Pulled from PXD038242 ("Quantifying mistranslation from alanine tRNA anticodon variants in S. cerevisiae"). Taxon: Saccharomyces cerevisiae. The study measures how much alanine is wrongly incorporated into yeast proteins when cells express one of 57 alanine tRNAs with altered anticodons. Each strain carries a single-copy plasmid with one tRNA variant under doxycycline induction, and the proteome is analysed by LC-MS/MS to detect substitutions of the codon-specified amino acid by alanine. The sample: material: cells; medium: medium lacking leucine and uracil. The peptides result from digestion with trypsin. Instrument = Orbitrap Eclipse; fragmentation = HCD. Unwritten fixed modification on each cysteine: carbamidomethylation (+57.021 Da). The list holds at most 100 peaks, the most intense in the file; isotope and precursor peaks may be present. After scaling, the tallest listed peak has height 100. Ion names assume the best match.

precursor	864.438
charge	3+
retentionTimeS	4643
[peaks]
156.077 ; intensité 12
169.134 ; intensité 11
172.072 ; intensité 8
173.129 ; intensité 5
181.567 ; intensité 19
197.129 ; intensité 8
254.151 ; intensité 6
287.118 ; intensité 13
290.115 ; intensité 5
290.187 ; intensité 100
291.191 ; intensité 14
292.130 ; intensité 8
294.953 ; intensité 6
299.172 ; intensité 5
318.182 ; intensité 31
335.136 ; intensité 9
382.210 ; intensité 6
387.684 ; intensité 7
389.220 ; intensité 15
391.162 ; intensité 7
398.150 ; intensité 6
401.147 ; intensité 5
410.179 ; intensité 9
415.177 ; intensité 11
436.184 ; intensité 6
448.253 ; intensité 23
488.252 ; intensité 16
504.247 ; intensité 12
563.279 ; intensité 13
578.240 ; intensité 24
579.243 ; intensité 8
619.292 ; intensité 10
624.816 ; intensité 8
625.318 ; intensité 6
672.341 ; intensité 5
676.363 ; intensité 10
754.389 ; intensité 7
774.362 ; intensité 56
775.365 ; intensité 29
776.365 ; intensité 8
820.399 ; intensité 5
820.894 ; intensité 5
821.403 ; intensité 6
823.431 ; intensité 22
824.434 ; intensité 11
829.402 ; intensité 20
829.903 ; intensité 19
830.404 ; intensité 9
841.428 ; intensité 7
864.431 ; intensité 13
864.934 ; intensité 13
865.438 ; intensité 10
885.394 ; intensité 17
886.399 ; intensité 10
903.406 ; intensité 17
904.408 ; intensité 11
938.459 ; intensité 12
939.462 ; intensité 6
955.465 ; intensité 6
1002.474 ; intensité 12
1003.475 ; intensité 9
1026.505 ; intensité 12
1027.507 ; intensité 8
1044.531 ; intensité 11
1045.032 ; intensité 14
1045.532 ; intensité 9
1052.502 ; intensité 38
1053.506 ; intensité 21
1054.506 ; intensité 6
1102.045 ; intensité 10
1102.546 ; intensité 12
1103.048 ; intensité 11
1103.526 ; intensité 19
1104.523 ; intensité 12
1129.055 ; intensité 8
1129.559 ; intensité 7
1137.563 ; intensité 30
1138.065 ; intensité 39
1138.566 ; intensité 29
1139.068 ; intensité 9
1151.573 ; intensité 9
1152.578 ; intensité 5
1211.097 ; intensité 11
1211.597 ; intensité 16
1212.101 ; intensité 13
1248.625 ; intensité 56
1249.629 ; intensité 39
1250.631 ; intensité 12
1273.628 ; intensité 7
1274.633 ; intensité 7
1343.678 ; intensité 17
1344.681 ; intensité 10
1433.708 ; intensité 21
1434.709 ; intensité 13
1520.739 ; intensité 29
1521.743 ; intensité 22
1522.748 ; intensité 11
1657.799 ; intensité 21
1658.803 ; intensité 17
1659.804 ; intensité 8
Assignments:
m/z 169.134: int(PV-CO)
m/z 197.129: int(PV)
m/z 290.187: a2
m/z 291.191: a2 isotope
m/z 318.182: b2
m/z 382.210: int(GQPV)
m/z 389.220: b3
m/z 391.162: int(FADG)
m/z 410.179: int(HSGQ)
m/z 448.253: y4
m/z 504.247: b4
m/z 563.279: y5
m/z 624.816: y11²⁺
m/z 625.318: y11²⁺ isotope
m/z 672.341: b12²⁺
m/z 676.363: y6
m/z 820.399: y15-H2O²⁺
m/z 820.894: y15-H2O²⁺ isotope
m/z 821.403: y15-H2O²⁺ 2nd isotope
m/z 823.431: y7
m/z 824.434: y7 isotope
m/z 829.402: y15²⁺
m/z 829.903: y15²⁺ isotope
m/z 830.404: y15²⁺ 2nd isotope
m/z 864.431: parent³⁺
m/z 938.459: y8
m/z 939.462: y8 isotope
m/z 1044.531: y19²⁺
m/z 1045.032: y19²⁺ isotope
m/z 1045.532: y19²⁺ 2nd isotope
m/z 1052.502: y9
m/z 1053.506: y9 isotope
m/z 1054.506: y9 2nd isotope
m/z 1102.045: y20²⁺
m/z 1102.546: y20²⁺ isotope
m/z 1103.048: y20²⁺ 2nd isotope
m/z 1129.055: y21-NH3²⁺
m/z 1129.559: y21-NH3²⁺ isotope
m/z 1137.563: y21²⁺
m/z 1138.065: y21²⁺ isotope
m/z 1138.566: y21²⁺ 2nd isotope
m/z 1139.068: y21²⁺ 3rd isotope
m/z 1151.573: y10
m/z 1152.578: y10 isotope
m/z 1211.097: y22²⁺
m/z 1211.597: y22²⁺ isotope
m/z 1212.101: y22²⁺ 2nd isotope
m/z 1248.625: y11
m/z 1249.629: y11 isotope
m/z 1250.631: y11 2nd isotope
m/z 1343.678: b12
m/z 1344.681: b12 isotope
m/z 1433.708: y13
m/z 1434.709: y13 isotope
m/z 1520.739: y14
m/z 1521.743: y14 isotope
m/z 1522.748: y14 2nd isotope
m/z 1657.799: y15
m/z 1658.803: y15 isotope
m/z 1659.804: y15 2nd isotope
Sequence: K(ac)FADGFLIHSGQPVNDFIDTATR, near certain
Formula: C117H175N31O36; Monoisotopic mass: 2590.2816 Da; Share of listed intensity explained: 68%; Cleavage: one end was not made by the enzyme